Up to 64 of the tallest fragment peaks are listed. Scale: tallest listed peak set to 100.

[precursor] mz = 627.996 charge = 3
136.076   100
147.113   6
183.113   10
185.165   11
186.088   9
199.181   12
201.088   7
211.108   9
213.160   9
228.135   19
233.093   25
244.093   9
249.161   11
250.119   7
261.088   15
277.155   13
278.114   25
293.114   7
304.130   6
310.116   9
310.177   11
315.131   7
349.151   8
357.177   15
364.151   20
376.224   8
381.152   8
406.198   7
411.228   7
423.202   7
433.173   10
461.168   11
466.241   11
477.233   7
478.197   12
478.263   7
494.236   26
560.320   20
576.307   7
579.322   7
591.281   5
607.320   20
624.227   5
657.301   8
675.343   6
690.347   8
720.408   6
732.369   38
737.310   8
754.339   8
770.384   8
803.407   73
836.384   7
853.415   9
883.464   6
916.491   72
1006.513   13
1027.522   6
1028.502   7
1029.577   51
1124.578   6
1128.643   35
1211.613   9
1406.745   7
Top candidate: YNAEYIVILAGDHIYK
Confidence: 0.99
PTMs: none | Molecular formula: C89H132N20O25 | Theoretical neutral mass: 1880.9672 Da | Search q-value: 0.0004 | Order not shown by the fragments: Y1-N2, Y5-I6, H13-I14
Peak labels:
136.076  imm. Y
147.113  y1+
185.165  internal-IV-CO
186.088  internal-NA
201.088  internal-AE
213.160  internal-IV
244.093  internal-AGD
249.161  internal-YI-CO
250.119  a2+
261.088  b2-NH3+
277.155  internal-YI
278.114  b2+
293.114  internal-EY
310.116  internal-GDH
310.177  y2+
315.131  internal-NAE
349.151  b3+
357.177  internal-LAGD
364.151  internal-AEY
376.224  internal-YIV
381.152  internal-AGDH
406.198  internal-EYI
423.202  internal-GDHI
461.168  b4-NH3+
477.233  internal-AEYI
478.197  b4+
560.320  y4+
624.227  b5-NH3+
675.343  y5+
732.369  y6+
737.310  b6-NH3+
754.339  b6+
803.407  y7+
836.384  b7-NH3+
853.415  b7+
916.491  y8+
1029.577  y9+
1128.643  y10+

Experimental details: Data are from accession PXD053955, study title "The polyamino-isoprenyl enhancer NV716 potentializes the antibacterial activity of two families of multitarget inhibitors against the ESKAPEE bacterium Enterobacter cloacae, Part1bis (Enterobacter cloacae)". Biological source: Enterobacter cloacae. Experimental condition: strain: ATCC 23355; material: cell lysate; extract: streptavidin enrichment of click-labelled proteins. Digestion protease: trypsin. Acquisition was done on Q Exactive Plus. Fragment peaks have been charge-reduced to 1+ wherever their charge could be determined.